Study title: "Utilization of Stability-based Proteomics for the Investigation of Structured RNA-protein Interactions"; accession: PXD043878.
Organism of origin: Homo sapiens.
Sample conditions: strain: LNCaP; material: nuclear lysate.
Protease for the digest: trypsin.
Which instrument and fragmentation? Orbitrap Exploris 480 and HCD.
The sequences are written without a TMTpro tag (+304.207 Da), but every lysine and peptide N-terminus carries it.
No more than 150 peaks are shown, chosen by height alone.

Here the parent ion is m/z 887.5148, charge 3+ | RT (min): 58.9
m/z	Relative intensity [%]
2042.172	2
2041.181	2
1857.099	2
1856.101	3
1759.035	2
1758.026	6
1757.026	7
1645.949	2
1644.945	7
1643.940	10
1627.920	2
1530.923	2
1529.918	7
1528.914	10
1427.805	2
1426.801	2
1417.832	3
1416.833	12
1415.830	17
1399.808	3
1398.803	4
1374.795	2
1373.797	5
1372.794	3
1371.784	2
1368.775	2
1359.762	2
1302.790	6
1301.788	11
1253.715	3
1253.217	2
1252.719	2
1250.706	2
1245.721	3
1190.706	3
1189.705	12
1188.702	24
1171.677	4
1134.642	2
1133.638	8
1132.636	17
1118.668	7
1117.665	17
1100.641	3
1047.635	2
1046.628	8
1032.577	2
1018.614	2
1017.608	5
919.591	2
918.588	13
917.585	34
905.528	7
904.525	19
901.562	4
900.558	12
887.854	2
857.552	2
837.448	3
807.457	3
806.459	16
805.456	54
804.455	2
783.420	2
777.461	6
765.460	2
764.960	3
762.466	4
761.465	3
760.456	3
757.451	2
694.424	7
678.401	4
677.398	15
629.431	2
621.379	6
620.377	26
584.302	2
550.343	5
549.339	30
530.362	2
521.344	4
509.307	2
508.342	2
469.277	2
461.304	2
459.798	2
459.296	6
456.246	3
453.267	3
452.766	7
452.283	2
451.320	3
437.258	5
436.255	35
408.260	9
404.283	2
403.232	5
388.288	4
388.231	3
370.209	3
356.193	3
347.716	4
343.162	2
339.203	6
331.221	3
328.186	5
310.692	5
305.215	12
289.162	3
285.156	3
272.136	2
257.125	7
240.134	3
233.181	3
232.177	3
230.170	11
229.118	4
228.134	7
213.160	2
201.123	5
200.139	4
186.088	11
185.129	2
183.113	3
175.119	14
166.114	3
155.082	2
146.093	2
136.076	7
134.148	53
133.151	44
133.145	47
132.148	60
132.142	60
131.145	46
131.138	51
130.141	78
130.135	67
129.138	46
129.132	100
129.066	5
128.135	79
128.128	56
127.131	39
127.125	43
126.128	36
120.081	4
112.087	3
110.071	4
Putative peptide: MIAGQVLDINLAAEPKVNR, probability 99%
Modifications: only the fixed ones | Source protein: Heterogeneous nuclear ribonucleoproteins C1/C2 (HNRNPC, P07910) | Neutral mass: 2659.523 Da | Residues whose order the peaks leave open: P15-K16
Ion assignments:
ion	m/z
imm(R-NH3)	112.087
tag reporter	126.128
tag reporter	127.125
tag reporter	127.131
tag reporter	128.128
tag reporter	128.135
int(AG)	129.066
tag reporter	129.132
tag reporter	129.138
tag reporter	130.135
tag reporter	130.141
tag reporter	131.138
tag reporter	131.145
tag reporter	132.142
tag reporter	132.148
tag reporter	133.145
tag reporter	133.151
tag reporter	134.148
y1	175.119
int(IA)	185.129
int(GQ)	186.088
int(QV-CO)	200.139
int(LD-CO)	201.123
int(VL)	213.160
int(QV)	228.134
int(LD)	229.118
int(AGQ)	257.125
y2-NH3	272.136
int(GQV)	285.156
y2	289.162
whole tag	305.215
int(VLD)	328.186
int(DIN)	343.162
int(AGQV)	356.193
int(IAGQ)	370.209
y3	388.231
a1	408.260
b1	436.255
b1 iso1	437.258
int(QVLD)	456.246
y5(2+)	459.296
y5(2+) iso1	459.798
a2	521.344
int(PK)	530.362
b2	549.339
b2 iso1	550.343
b3	620.377
b3 iso1	621.379
int(PKV)	629.431
b4	677.398
b4 iso1	678.401
y11(2+)	764.960
y11(2+) iso1	765.460
a5	777.461
b5	805.456
b5 iso1	806.459
b5 iso2	807.457
y5-NH3	900.558
y5-NH3 iso1	901.562
b6	904.525
b6 iso1	905.528
y5	917.585
y5 iso1	918.588
y5 iso2	919.591
b7	1017.608
b7 iso1	1018.614
y6	1046.628
y6 iso1	1047.635
y7-NH3	1100.641
y7	1117.665
y7 iso1	1118.668
b8	1132.636
b8 iso1	1133.638
b8 iso2	1134.642
y8-NH3	1171.677
y8	1188.702
y8 iso1	1189.705
y8 iso2	1190.706
b9	1245.721
y9	1301.788
y9 iso1	1302.790
b10	1359.762
y10-NH3	1398.803
y10-NH3 iso1	1399.808
y10	1415.830
y10 iso1	1416.833
y10 iso2	1417.832
y11	1528.914
y11 iso1	1529.918
y11 iso2	1530.923
y12	1643.940
y12 iso1	1644.945
y12 iso2	1645.949
y13	1757.026
y13 iso1	1758.026
y13 iso2	1759.035
y14	1856.101
y14 iso1	1857.099
y16	2041.181
y16 iso1	2042.172